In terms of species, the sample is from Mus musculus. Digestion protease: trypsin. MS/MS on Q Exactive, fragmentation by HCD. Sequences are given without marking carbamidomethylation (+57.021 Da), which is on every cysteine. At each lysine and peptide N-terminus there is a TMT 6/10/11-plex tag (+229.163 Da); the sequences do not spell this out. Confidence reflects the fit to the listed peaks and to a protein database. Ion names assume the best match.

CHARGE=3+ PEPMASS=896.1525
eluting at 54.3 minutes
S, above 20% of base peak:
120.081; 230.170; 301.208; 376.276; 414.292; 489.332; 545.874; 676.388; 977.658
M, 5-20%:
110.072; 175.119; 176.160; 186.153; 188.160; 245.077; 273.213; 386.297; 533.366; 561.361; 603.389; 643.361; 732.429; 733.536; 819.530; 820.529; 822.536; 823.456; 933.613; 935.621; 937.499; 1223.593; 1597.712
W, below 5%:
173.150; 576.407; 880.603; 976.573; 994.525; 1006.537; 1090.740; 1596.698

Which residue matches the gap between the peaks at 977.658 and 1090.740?
Gap: 113.082 | Match: leucine or isoleucine (L/I) | Residue mass: 113.084

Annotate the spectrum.
376.276 y1 +K; 733.536 y2 +K; 880.603 y3 +F; 977.658 y4 +P; 489.332 y4++; 1090.740 y5 +L; 545.874 y5++; 603.389 y6++ +D; 732.429 y8++ +EE; 301.208 b1 +A; 414.292 b2 +L; 561.361 b3 +F; 676.388 b4 +D; 823.456 b5 +F; 937.499 b6 +N; 994.525 b7 +G; 1223.593 b9 +ND; 1596.698 b12 +EED; 273.213 a1; 386.297 a2; 533.366 a3; 245.077 int. DE; 120.081 Imm-F; 230.170 tag ion; 1597.712 b12 13C

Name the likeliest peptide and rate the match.
1. ALFDFNGNDEEDLPFKK (confidence 99%)

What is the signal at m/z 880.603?
That peak, m/z 880.603, is y3: the last 3 residues (FKK), charge 1+.

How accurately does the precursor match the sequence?
The calculated m/z is 896.1492, so the error is +3.6 ppm.

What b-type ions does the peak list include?
b1, b2, b3, b4, b5, b6, b7, b9 and b12.